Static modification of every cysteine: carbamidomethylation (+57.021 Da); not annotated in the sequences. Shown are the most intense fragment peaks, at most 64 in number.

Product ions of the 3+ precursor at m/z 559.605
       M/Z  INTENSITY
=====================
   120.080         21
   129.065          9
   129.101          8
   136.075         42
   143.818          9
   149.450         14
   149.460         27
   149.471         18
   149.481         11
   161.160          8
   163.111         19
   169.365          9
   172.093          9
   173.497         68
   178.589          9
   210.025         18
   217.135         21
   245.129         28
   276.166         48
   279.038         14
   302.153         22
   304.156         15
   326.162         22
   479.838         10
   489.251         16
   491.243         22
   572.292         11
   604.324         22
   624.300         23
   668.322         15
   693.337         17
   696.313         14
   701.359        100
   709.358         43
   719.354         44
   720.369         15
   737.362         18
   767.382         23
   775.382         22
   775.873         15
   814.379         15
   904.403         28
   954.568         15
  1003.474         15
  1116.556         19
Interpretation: GAMGIMLVYDITNEK, carrying a sodium ion in place of a proton (+21.982 Da) at an undetermined site 90%
Observed mass: 1675.793 Da
Marked peaks:
129.065 b2
129.101 y1-H2O
136.075 immonium Y
302.153 int(MGI)
491.243 y4
604.324 y5
624.300 y10(2+)
709.358 y12(2+)
904.403 y7
1003.474 y8
1116.556 y9

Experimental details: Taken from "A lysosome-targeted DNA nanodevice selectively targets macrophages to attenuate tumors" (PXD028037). Derived from Mus musculus. Enzyme used for proteolysis: trypsin. Acquisition details: instrument Orbitrap Fusion Lumos, fragmentation HCD.